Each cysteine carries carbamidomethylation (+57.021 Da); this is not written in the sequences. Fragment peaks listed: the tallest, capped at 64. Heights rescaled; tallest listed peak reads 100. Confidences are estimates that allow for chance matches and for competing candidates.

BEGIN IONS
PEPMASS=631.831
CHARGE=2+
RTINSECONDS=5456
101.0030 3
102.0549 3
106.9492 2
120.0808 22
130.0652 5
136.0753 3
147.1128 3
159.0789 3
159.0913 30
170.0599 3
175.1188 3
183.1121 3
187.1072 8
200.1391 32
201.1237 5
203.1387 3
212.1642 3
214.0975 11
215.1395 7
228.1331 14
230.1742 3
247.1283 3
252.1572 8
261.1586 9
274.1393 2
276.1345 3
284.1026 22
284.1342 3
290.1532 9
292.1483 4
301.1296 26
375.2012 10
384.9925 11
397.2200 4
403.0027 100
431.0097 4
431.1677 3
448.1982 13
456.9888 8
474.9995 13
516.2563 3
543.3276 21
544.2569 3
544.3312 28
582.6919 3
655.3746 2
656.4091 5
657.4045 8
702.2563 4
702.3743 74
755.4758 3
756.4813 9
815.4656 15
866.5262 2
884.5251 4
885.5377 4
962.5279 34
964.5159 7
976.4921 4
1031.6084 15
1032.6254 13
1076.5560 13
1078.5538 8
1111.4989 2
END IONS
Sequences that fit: {"WNFLPLWMR": "99%"}
Molecular formula: C63H87N15O11S; Share of listed intensity explained: 37%; Backbone bonds with an ion: 4 of 8; Source protein: Sodium-dependent phosphate transport protein 2B (SLC34A2, O95436); Precursor neutral mass: 1261.647 Da; Termini: one end was not made by the enzyme; Stretches of unproven order: W1-N2, P5-M8
Annotated peaks: immonium F (120.0808); immonium W (159.0913); y1+ (175.1188); b2-NH3+ (284.1026); b2+ (301.1296); internal NFL (375.2012); internal PLW (397.2200); b3-NH3+ (431.1677); b3+ (448.1982); b4-NH3+ (544.2569); y5+ (702.3743); y6+ (815.4656); y7+ (962.5279)

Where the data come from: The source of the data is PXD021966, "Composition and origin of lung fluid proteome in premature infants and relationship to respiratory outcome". The sample originates from Homo sapiens. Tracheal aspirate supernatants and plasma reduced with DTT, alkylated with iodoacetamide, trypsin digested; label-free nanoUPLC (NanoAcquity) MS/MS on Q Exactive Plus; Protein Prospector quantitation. Conditions of this sample: material: tracheal aspirate; clinical group: intubated premature infant with lung injury. Digestion of the proteins employed trypsin. Fragmentation used: HCD.